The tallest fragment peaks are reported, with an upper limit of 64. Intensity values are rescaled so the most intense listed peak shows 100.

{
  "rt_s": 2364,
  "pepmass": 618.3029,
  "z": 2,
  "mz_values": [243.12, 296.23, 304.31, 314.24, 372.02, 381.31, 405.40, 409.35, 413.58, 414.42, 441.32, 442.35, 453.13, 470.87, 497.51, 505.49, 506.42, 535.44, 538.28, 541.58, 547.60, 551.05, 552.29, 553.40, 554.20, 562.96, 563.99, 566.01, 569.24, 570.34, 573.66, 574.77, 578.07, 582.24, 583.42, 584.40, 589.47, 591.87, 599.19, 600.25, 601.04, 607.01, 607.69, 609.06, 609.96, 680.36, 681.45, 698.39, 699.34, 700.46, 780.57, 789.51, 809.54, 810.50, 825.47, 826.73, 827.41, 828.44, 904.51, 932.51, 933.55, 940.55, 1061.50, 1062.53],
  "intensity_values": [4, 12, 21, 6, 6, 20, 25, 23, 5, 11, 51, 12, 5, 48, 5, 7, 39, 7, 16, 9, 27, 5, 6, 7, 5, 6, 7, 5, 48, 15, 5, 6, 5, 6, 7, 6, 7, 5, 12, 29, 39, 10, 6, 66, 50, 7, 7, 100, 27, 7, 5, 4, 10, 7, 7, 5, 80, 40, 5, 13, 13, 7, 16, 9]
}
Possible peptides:
1) (pyro)-QLALEEQHER, probability 99%
Modified residues: cyclisation to pyroglutamate on the N-terminus; Formula: C52H82N16O19; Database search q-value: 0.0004; Source protein: HECT domain E3 ubiquitin protein ligase 4 (Hectd4, E9Q2E4); Protein positions: 109-118
Assignments:
304.31: y2
441.32: y3
569.24: y4
698.39: y5
827.41: y6
414.42: y6^2
940.55: y7
470.87: y7^2
506.42: y8^2
562.96: y9^2
296.23: b3
409.35: b4
538.28: b5
932.51: b8
1061.50: b9
552.29: y4-NH3
680.36: y5-H2O
681.45: y5-NH3
405.40: y6-H2O^2
381.31: a4
904.51: a8
609.06: precursor-H2O^2
442.35: y3 M+1
570.34: y4 M+1
699.34: y5 M+1
828.44: y6 M+1
1062.53: b9 M+1

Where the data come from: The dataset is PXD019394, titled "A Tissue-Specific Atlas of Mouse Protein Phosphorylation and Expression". Sample species: Mus musculus. Recorded for this sample: run type: fraction series; material: brain; extract: whole proteome, in-gel tryptic digest; fraction: 1. The enzyme used for digestion was trypsin. Note that the data were acquired on LTQ Orbitrap with CID fragmentation. Fragment masses are of low resolution, good to about 0.5 m/z.